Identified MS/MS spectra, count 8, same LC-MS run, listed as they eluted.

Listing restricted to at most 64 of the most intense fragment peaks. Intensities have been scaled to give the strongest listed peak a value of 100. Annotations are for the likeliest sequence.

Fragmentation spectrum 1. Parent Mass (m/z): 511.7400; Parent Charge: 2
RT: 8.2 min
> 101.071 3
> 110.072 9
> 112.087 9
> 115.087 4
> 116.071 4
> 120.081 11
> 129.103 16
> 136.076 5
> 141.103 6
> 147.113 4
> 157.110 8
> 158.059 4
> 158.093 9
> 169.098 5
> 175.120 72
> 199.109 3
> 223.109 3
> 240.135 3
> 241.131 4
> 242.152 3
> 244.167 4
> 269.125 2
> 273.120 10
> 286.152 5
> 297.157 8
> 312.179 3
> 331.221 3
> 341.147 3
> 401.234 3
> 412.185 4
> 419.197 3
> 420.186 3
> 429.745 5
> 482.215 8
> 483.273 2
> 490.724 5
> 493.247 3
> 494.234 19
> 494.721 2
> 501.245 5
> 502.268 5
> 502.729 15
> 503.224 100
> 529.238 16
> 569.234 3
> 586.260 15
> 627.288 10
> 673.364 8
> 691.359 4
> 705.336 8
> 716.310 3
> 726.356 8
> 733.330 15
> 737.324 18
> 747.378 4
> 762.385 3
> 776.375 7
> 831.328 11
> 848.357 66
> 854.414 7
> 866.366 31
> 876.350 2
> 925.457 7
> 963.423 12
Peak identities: y(1) 175.120, y(4) 494.234, y(7) 737.324, y(8) 866.366, b(2) 286.152, b(5) 529.238, b(6) 586.260, b(7) 733.330, b(8) 848.357, y(1)-H2O 157.110, y(1)-NH3 158.093, y(2)-NH3 273.120, y(3)-NH3 420.186, b(2)-NH3 269.125, b(6)-NH3 569.234, b(8)-NH3 831.328, a(5) 501.245, a(7) 705.336, p-H2O++ 502.729, p-NH3++ 503.224, imm(R-NH3) 112.087, imm(F) 120.081
Interpretation: REGGEGFDR, 0.99
Elemental formula: C41H63N15O16 | Intensity explained: 68% | Backbone bonds with an ion: 6 of 8 | Precursor neutral mass: 1021.465 Da

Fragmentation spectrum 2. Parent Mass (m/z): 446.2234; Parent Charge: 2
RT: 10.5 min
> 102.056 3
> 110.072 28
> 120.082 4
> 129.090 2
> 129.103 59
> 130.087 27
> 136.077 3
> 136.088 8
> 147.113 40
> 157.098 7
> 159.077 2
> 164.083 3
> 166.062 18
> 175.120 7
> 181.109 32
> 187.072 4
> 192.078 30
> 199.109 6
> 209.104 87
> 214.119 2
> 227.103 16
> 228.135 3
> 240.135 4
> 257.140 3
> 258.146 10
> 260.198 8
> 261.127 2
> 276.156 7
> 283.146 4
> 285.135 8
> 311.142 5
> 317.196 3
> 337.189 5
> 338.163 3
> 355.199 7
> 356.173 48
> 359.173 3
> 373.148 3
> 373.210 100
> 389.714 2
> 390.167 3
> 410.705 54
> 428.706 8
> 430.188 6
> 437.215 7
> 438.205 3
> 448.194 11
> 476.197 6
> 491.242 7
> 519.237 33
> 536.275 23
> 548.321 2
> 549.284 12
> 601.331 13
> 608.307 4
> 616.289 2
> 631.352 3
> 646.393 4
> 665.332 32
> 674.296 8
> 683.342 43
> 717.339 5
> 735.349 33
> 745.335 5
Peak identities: y(1) 147.113, y(2) 276.156, y(3) 373.210, y(4) 536.275, y(5) 683.342, y(6)++ 410.705, b(2) 209.104, b(3) 356.173, b(4) 519.237, b(5) 616.289, b(6) 745.335, y(1)-H2O 129.103, y(1)-NH3 130.087, y(2)-H2O 258.146, y(3)-H2O 355.199, y(5)-H2O 665.332, b(3)-H2O 338.163, a(2) 181.109, a(4) 491.242, a(6) 717.339, p-H2O++ 437.215, int PE-CO 199.109, int PE 227.103, int HF-CO 257.140, int FY-CO 283.146, int HF 285.135, int FY 311.142, int YPE 390.167, imm(E) 102.056, imm(H) 110.072, imm(F) 120.082, imm(Y) 136.077
Interpretation: AHFYPEK, 0.99
Elemental formula: C43H58N10O11 | Intensity explained: 76% | Backbone bonds with an ion: 6 of 6 | Precursor neutral mass: 890.432 Da

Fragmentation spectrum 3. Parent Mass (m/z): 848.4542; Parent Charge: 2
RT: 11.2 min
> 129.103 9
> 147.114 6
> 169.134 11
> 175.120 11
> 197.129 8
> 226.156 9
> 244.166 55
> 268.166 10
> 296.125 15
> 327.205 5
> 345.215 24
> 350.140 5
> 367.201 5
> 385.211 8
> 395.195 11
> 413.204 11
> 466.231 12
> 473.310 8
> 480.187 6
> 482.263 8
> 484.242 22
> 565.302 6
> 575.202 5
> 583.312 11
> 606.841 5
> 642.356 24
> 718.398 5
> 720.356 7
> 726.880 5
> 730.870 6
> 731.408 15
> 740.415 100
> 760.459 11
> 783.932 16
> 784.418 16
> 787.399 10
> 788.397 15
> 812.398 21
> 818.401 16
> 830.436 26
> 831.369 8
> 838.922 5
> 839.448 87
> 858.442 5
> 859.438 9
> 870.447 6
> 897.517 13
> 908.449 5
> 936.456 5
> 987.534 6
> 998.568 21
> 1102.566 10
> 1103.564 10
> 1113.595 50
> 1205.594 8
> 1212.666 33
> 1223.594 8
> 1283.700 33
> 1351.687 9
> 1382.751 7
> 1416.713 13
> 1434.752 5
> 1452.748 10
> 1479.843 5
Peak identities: y(1) 147.114, y(2) 244.166, y(3) 345.215, y(4) 473.310, y(7) 760.459, y(8) 897.517, y(9) 998.568, y(10) 1113.595, y(11) 1212.666, y(11)++ 606.841, y(12) 1283.700, y(12)++ 642.356, y(14)++ 740.415, y(15)++ 783.932, b(4) 413.204, b(5) 484.242, b(6) 583.312, b(9) 936.456, b(12) 1223.594, b(13) 1351.687, b(14) 1452.748, b(14)++ 726.880, y(1)-H2O 129.103, y(2)-H2O 226.156, y(3)-H2O 327.205, y(14)-H2O++ 731.408, b(3)-H2O 296.125, b(4)-H2O 395.195, b(5)-H2O 466.231, b(6)-H2O 565.302, b(12)-H2O 1205.594, a(4) 385.211, a(9) 908.449, p-H2O++ 839.448, int PV-CO 169.134, int PV 197.129, int PVA 268.166, int PVAVD 482.263
Interpretation: ESPVAVDTHSTVKTPK, 0.99
Elemental formula: C73H122N20O26 | Intensity explained: 74% | Backbone bonds with an ion: 12 of 15 | Precursor neutral mass: 1694.894 Da

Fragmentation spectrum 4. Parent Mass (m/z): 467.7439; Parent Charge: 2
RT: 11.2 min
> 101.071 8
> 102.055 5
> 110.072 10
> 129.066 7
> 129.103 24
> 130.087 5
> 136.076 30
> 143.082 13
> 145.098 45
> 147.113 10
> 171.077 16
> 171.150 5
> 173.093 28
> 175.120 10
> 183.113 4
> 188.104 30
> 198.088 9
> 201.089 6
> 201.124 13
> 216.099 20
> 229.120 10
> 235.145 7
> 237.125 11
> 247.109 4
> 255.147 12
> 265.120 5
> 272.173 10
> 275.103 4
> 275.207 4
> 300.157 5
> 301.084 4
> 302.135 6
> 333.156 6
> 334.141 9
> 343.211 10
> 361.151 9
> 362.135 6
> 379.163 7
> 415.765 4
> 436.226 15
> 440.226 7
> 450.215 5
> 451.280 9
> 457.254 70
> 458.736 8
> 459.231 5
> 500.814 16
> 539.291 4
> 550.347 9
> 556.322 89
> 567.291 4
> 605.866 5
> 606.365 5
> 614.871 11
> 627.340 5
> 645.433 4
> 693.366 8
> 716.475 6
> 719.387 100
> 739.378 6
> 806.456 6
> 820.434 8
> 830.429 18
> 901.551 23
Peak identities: y(1) 175.120, y(2) 272.173, y(3) 343.211, y(4) 457.254, y(5) 556.322, y(6) 719.387, y(7) 820.434, b(2) 216.099, b(3) 379.163, y(2)-NH3 255.147, y(4)-NH3 440.226, y(5)-NH3 539.291, b(2)-H2O 198.088, b(3)-H2O 361.151, b(3)-NH3 362.135, a(2) 188.104, p-H2O++ 458.736, p-NH3++ 459.231, int TY-CO 237.125, int TY-H2O 247.109, int TY 265.120, imm(Y) 136.076
Interpretation: NTYVNAPR, 0.99
Elemental formula: C40H63N13O13 | Intensity explained: 53% | Backbone bonds with an ion: 7 of 7 | Precursor neutral mass: 933.473 Da
Probable second peptide in the scan: TAEVVANAEKIKK [z=3] - y(1) 147.113, b(2) 173.093, y(2) 275.207, b(3) 302.135, y(5) 645.433, y(6) 716.475, y(8) 901.551

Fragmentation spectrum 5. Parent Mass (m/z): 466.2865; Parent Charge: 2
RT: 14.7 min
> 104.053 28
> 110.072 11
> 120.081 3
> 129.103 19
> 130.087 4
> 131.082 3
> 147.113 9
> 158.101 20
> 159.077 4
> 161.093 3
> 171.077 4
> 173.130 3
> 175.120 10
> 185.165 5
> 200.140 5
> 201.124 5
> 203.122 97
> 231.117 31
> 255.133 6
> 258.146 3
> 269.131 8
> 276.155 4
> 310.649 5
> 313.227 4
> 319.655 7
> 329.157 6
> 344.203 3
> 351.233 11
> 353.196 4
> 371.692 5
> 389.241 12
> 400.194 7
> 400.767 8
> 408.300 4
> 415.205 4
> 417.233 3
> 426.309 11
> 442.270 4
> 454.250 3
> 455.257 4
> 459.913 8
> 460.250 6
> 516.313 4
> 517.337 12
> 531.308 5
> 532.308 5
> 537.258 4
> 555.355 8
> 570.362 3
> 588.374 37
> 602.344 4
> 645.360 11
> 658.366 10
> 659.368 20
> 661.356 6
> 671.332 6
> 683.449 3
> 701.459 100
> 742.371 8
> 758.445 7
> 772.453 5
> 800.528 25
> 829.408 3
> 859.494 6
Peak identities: y(1) 147.113, y(2) 276.155, y(3) 389.241, y(4) 517.337, y(5) 588.374, y(6) 701.459, y(6)++ 351.233, y(7) 800.528, y(7)++ 400.767, b(2) 231.117, b(3) 344.203, y(1)-H2O 129.103, y(1)-NH3 130.087, y(2)-H2O 258.146, y(5)-H2O 570.362, y(6)-H2O 683.449, a(2) 203.122, int AK 200.140, int IAK 313.227, int IAKL 426.309, int AKLE 442.270, imm(M) 104.053
Interpretation: MVIAKLEK, 0.99
Elemental formula: C42H78N10O11S | Intensity explained: 62% | Backbone bonds with an ion: 7 of 7 | Precursor neutral mass: 930.558 Da
Probable second peptide in the scan: RGDAHTIEVLER [z=3] - y(1) 175.120, b(3) 329.157, b(4) 400.194, y(4) 516.313, b(5) 537.258, y(5) 645.360, y(6) 758.445, y(7) 859.494

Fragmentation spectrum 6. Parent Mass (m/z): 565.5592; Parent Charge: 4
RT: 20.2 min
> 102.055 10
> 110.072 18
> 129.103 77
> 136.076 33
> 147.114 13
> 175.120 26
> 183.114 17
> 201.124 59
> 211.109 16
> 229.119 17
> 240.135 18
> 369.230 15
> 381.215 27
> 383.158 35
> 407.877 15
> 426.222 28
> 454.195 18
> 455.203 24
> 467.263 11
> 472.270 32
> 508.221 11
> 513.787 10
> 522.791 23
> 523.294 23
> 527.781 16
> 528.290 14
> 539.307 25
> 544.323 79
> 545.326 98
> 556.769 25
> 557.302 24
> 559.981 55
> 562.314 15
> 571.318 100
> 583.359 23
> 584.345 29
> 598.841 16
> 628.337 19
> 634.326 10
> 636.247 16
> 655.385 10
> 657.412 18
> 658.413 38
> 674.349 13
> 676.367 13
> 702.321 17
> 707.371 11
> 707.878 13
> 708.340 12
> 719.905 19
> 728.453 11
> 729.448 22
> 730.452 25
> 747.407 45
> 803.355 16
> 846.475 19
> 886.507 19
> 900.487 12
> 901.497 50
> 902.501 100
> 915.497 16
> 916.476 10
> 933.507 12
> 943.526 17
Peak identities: y(1) 175.120, y(4) 426.222, y(5) 539.307, y(6) 676.367, y(8) 886.507, y(9) 943.526, y(9)++ 472.270, y(10)++ 522.791, y(11)++ 571.318, y(11)+++ 381.215, y(12)++ 628.337, y(14)++ 707.371, b(5) 584.345, b(6) 747.407, b(7) 846.475, b(8) 933.507, b(8)++ 467.263, y(10)-H2O++ 513.787, y(11)-H2O++ 562.314, b(8)-H2O 915.497, b(8)-NH3 916.476, imm(E) 102.055, imm(H) 110.072, imm(Y) 136.076, y(10)++ isotope 523.294, y(14)++ isotope 707.878
Interpretation: KVQVEYVSANPTGPLHIGHGR, 0.99
Elemental formula: C100H159N31O29 | Intensity explained: 36% | Backbone bonds with an ion: 13 of 20 | Precursor neutral mass: 2258.208 Da

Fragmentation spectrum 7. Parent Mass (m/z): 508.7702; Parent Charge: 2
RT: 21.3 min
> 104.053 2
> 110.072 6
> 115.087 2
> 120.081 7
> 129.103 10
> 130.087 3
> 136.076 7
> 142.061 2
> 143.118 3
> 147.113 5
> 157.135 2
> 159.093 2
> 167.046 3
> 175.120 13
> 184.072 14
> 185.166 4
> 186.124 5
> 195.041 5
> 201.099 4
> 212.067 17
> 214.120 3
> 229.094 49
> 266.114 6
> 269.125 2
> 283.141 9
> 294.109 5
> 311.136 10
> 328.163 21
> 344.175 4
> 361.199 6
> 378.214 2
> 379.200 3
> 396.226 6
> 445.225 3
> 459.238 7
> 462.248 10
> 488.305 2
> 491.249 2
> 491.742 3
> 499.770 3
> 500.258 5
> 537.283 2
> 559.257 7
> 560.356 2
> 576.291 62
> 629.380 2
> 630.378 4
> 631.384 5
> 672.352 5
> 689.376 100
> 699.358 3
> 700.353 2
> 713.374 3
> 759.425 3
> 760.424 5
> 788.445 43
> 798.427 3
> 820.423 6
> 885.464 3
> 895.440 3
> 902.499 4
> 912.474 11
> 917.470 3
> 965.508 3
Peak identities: y(1) 175.120, y(2) 361.199, y(3) 462.248, y(4) 576.291, y(5) 689.376, y(6) 788.445, b(2) 229.094, b(3) 328.163, y(2)-NH3 344.175, y(3)-NH3 445.225, y(5)-NH3 672.352, y(7)-NH3 885.464, b(2)-NH3 212.067, b(3)-NH3 311.136, b(5)-H2O 537.283, a(2) 201.099, p-NH3++ 500.258, int NV-CO 186.124, int NV 214.120, imm(W) 159.093
Interpretation: NNVINTWR, 0.99
Elemental formula: C44H69N15O13 | Intensity explained: 66% | Backbone bonds with an ion: 6 of 7 | Precursor neutral mass: 1015.526 Da

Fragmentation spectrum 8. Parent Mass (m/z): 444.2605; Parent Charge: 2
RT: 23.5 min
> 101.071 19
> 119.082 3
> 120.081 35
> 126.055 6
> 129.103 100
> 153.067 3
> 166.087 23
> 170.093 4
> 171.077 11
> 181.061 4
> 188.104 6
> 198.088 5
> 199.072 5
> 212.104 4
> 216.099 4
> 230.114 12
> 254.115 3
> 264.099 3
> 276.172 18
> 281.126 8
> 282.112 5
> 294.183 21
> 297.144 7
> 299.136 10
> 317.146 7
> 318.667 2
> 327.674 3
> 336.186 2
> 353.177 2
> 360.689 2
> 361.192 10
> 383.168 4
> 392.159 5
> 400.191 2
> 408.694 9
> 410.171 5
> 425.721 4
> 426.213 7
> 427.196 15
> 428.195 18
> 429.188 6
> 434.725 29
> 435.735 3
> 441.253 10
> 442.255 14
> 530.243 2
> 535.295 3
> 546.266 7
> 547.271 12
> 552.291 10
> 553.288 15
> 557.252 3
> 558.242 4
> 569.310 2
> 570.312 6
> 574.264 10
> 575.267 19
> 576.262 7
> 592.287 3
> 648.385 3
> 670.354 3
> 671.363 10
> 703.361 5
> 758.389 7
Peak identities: y(4) 535.295, y(5) 648.385, b(3)-NH3 336.186, imm(Q) 101.071, imm(F) 120.081
Interpretation: (pyro)-QKLNVFR, 0.90
Elemental formula: C41H66N12O10 | Intensity explained: 10% | Backbone bonds with an ion: 2 of 6 | Precursor neutral mass: 886.506 Da
Probable second peptide in the scan: QSTQFKF [z=2] - y(1) 166.087, b(2) 216.099, y(2) 294.183, b(3) 317.146, y(3) 441.253, y(4) 569.310, y(5) 670.354

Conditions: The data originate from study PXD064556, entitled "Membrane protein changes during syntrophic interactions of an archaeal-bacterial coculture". Species in the dataset: Nitratidesulfovibrio vulgaris str. Hildenborough and Methanococcus maripaludis S2. Experimental condition: material: whole cells; medium: CCMA medium, anaerobic, 37 °C; time: stationary phase. The protease here was trypsin. Peptides were fragmented with HCD and the spectra were recorded on Orbitrap Exploris 480.